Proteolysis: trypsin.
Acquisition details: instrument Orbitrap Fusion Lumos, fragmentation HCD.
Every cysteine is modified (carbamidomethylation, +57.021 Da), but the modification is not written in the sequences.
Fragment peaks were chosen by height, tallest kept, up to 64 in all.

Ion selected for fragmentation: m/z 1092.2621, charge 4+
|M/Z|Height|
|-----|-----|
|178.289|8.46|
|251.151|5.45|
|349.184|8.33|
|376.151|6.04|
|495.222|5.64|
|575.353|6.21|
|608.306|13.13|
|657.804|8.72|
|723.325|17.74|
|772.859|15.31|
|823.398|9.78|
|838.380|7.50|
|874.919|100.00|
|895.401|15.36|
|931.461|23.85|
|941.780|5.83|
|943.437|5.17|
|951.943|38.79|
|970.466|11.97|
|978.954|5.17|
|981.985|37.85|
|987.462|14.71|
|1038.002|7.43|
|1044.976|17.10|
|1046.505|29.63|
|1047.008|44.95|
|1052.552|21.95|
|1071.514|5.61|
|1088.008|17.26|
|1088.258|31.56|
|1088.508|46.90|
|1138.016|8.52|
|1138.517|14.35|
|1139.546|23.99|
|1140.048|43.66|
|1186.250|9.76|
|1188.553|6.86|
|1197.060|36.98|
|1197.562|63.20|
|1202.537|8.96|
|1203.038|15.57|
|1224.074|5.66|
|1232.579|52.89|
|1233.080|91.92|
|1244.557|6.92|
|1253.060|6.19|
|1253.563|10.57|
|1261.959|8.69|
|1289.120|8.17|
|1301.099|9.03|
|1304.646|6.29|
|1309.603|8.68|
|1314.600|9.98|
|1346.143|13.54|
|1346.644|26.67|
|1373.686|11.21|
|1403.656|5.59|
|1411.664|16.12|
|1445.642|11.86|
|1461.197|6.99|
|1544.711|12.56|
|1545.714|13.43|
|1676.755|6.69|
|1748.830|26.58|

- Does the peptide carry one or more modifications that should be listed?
  No.

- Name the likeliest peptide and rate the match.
  LHDEISQFTDQMVMNLADWETLPYDSFSPHQDIISSR
Posterior probability: 99%

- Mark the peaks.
  251.151 -> b2+, 349.184 -> y3+, 376.151 -> PYD internal, 495.222 -> b4+, 575.353 -> y5+, 608.306 -> b5+, 657.804 -> b11++, 723.325 -> b12++, 772.859 -> b13++, 823.398 -> b7+, 838.380 -> b14++, 874.919 -> y15++, 895.401 -> b15++, 931.461 -> y16++, 943.437 -> b16-NH3++, 951.943 -> b16++, 970.466 -> b8+, 978.954 -> b17-NH3++, 981.985 -> y17++, 987.462 -> b17++, 1038.002 -> y18-NH3++, 1044.976 -> b18++, 1046.505 -> y18++, 1047.008 -> y18++ isotope, 1052.552 -> y9+, 1071.514 -> b9+, 1088.008 -> parent-NH3++++, 1088.258 -> parent-NH3++++ isotope, 1088.508 -> parent-NH3++++ 2nd isotope, 1138.016 -> b19++, 1138.517 -> b19++ isotope, 1139.546 -> y19++, 1140.048 -> y19++ isotope, 1188.553 -> y20-NH3++, 1197.060 -> y20++, 1197.562 -> y20++ isotope, 1202.537 -> b20++, 1203.038 -> b20++ isotope, 1224.074 -> y21-NH3++, 1232.579 -> y21++, 1233.080 -> y21++ isotope, 1244.557 -> b21-NH3++, 1253.060 -> b21++, 1253.563 -> b21++ isotope, 1289.120 -> y22++, 1301.099 -> b22-NH3++, 1309.603 -> b22++, 1314.600 -> b11+, 1346.143 -> y23++, 1346.644 -> y23++ isotope, 1373.686 -> y12+, 1411.664 -> y24++, 1445.642 -> b12+, 1461.197 -> y25++, 1544.711 -> b13+, 1545.714 -> b13+ isotope, 1748.830 -> y15+

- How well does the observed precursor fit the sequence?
  The theoretical value, m/z 1092.2571, yields a relative error of +4.5 ppm.

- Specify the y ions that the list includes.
  y3, y5, y9, y12, y15, y16, y17, y18, y19, y20, y21, y22, y23, y24 and y25.